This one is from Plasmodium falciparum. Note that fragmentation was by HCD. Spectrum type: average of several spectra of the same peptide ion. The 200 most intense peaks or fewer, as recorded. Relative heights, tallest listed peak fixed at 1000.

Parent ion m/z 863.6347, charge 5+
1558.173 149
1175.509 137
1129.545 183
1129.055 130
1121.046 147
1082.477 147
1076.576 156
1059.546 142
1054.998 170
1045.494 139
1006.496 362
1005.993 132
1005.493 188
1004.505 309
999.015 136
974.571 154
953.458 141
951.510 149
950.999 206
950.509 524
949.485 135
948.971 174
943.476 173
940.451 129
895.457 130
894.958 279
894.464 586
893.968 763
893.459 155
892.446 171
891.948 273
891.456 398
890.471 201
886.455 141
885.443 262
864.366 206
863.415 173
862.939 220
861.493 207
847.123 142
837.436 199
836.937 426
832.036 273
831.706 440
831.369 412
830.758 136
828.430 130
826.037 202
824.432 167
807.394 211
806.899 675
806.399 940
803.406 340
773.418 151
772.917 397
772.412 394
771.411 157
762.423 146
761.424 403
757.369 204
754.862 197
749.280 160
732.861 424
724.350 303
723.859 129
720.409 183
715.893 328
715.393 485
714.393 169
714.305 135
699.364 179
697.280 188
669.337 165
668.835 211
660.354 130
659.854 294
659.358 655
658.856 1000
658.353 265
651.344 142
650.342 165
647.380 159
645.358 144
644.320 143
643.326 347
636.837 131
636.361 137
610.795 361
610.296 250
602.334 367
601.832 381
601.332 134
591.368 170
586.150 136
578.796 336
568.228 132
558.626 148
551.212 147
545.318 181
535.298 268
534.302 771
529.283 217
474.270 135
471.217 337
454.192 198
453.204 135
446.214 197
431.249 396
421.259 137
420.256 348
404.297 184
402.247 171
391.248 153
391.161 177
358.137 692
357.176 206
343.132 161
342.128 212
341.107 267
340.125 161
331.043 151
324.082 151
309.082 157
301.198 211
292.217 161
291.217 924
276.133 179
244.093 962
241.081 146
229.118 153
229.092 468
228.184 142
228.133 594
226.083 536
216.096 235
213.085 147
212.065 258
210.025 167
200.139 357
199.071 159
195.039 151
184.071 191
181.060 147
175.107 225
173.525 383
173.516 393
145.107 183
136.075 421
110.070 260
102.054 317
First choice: (itraq4)-LSEK(itraq4)DINNNINENINENINENINENINENINEK(itraq4), very strong
Modified residues: an iTRAQ 4-plex tag on the N-terminus, an iTRAQ 4-plex tag on K4 and an iTRAQ 4-plex tag on K33; Calculated mass: 4313.1373 Da; Bonds covered: 18 of 32
Annotation: y1 at 291.217, y2 at 420.256, y3 at 534.302, y4 at 647.380, y5 at 761.424, y6 at 890.471, y7 at 1004.505, b3 at 474.270, b5 at 861.493, b5++ at 431.249, b6 at 974.571, b8++ at 601.832, b9++ at 658.856, b10++ at 715.393, b11++ at 772.412, b12++ at 836.937, b13++ at 893.968, b14++ at 950.509, b17++ at 1129.055, y2-H2O at 402.247, b9-NH3++ at 650.342, b12-NH3++ at 828.430, b13-NH3++ at 885.443, b15-NH3++ at 999.015, internal NEN-H2O at 340.125, internal NNN at 343.132, internal INE at 357.176, internal NEN at 358.137, internal NINE at 471.217, imm E at 102.054, tag ion at 145.107, y1 13C at 292.217, y2 13C at 421.259, y3 13C at 535.298, b8++ 13C at 602.334, b9++ 13C at 659.358, b9++ 13C2 at 659.854, b9++ 13C3 at 660.354, b10++ 13C at 715.893, y5 13C at 762.423, b11++ 13C at 772.917, b11++ 13C2 at 773.418, b12++ 13C at 837.436, b13++ 13C at 894.464, b13++ 13C2 at 894.958, b13++ 13C3 at 895.457, b14++ 13C at 950.999, b14++ 13C2 at 951.510, y7 13C at 1005.493, b17++ 13C at 1129.545